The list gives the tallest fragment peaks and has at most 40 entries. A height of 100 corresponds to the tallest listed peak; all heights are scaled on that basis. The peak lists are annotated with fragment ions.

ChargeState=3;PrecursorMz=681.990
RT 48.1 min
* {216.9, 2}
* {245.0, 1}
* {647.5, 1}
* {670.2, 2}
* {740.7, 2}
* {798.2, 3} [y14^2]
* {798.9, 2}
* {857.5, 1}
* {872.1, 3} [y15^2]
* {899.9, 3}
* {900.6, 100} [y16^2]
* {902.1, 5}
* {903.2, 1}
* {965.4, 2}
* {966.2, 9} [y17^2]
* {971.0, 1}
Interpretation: LMGFDVFYLTGSDEHGQK, 0.90
PTMs: none | Calculated monoisotopic mass: 2042.9408 Da | Intensity explained: 82% | Cleavages seen: 4 of 17 | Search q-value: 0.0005 | From protein: Methionine--tRNA ligase (metG, A0A2T5IPC9) | Residues: 41-58 | Protein's organism: Trichococcus patagoniensis | Observed mass: 2042.948 Da

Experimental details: Sample organism: Trichococcus patagoniensis. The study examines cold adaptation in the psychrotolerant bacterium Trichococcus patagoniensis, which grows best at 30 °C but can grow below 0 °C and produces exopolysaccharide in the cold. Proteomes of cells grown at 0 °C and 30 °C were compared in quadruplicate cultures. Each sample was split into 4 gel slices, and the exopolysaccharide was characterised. Recorded for this sample: strain: DSM 18806T; material: cells; treatment: growth at 30 °C; extract: French press lysate, in-gel tryptic digest; fraction: gel slice a. Digestion protease: trypsin. Instrument: LTQ Orbitrap, CID. Fragment tolerance: 0.5 m/z.